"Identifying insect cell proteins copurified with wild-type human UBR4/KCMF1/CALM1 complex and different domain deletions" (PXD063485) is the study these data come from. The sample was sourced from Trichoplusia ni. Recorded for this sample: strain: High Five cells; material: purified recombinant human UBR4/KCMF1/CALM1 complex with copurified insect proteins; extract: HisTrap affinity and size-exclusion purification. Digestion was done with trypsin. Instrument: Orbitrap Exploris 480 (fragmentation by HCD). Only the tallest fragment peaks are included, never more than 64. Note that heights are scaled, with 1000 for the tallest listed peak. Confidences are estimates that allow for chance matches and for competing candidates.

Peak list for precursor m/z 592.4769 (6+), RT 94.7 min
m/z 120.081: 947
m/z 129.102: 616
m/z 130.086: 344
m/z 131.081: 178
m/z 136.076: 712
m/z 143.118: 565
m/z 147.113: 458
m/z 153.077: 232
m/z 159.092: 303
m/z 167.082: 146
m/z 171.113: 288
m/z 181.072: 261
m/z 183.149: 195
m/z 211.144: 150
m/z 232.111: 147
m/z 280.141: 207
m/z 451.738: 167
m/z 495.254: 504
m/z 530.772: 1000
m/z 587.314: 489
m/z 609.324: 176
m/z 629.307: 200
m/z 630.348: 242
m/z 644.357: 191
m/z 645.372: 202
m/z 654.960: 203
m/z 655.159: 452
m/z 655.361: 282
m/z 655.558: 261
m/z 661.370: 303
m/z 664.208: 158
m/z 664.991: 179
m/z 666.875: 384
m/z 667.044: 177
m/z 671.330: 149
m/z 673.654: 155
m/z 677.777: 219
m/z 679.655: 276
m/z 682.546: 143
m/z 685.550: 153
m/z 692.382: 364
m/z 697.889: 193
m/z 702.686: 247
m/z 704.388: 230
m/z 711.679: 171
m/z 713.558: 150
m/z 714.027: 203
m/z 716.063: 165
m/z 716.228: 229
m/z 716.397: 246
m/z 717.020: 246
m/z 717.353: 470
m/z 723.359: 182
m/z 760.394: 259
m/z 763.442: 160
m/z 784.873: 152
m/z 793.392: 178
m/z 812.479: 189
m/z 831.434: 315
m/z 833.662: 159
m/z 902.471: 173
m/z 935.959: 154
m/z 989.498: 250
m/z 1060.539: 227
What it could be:
#1 (+43.01)-HVLEGHDRGVNWAAFHPSLPLIASAADDRQVK	40%
Precursor neutral mass: 3548.818 Da
Annotation: y1 147.113 | y5 645.372 | y6 760.394 | y7 831.434 | y8 902.471 | y8^2+ 451.738 | y9 989.498 | y9^2+ 495.254 | y10 1060.539 | y10^2+ 530.772 | y11^2+ 587.314 | y13^2+ 692.382 | b1 181.072 | b2 280.141 | b11^2+ 629.307 | y1-H2O 129.102 | y1-NH3 130.086 | b14-NH3^2+ 784.873 | a1 153.077 | int LP-CO 183.149 | int LP 211.144 | imm(F) 120.081 | imm(W) 159.092